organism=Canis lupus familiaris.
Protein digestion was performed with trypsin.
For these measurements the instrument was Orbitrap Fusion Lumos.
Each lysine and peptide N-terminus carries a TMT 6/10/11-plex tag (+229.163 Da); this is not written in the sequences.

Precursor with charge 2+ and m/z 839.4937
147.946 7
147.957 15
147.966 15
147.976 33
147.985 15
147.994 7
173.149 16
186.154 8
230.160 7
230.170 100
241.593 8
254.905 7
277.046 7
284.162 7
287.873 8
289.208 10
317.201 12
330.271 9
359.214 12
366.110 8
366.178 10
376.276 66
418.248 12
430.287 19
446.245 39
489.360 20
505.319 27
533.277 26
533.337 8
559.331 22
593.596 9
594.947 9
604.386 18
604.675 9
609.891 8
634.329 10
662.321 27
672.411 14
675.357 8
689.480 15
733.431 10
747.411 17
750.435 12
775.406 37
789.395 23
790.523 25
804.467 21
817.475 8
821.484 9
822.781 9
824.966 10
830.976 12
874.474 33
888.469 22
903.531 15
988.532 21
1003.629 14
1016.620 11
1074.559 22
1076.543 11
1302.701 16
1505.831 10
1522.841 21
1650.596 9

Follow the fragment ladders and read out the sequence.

With a charge of 2+, the precursor at m/z 839.4937 amounts to 1676.973 Da as a neutral molecule.

y-ion ladder, read starting at the C-terminus, from H2O plus a proton (19.018):
y1 376.276: +357.258 = K(+229.16)
y2 489.360: +113.084 = L/I
y4 689.480: +200.120 = possibly L/I + S, or T + V
y5 790.523: +101.043 = T
y7 1003.629: +213.106 = possibly G + R, or N + V
MH+ exceeds the last y ion by 674.35, corresponding to residues not identified by this step

For the b series, read from the N-terminus and start from a proton (1.007):
b1 359.214: +358.207 = E with the terminal +229.16
b2 446.245: +87.031 = S
b4 675.357: +229.112 = possibly Q + T
b5 789.395: +114.038 = N
b6 888.469: +99.074 = V
b8 1076.543: +188.074 = possibly G + M, or S + T
b10 1302.701: +226.158 = a gap consistent with L/I + L/I
From the end of the b ladder to the whole peptide (MH+, less water): 357.27 = K(+229.16)

The complement of y 689.480 lies 87.04 from b 1076.543: S
The complement of y 489.360 lies 113.08 from b 1076.543: L/I

What the steps support is ES<229.112>NVTSLLK; they leave the rest open. Mass does not tell L from I, so L stands for either.

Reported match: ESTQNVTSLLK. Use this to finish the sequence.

229.112 = TQ (calculated 229.106)
Calculated mass 1676.971 Da; observed 1676.973 Da.

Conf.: 0.99
Annotation:
m/z 376.276: y1
m/z 489.360: y2
m/z 689.480: y4
m/z 790.523: y5
m/z 1003.629: y7
m/z 359.214: b1
m/z 446.245: b2
m/z 675.357: b4
m/z 789.395: b5
m/z 888.469: b6
m/z 1076.543: b8
m/z 1302.701: b10
m/z 418.248: a2
m/z 830.976: parent-NH3++
m/z 230.170: whole tag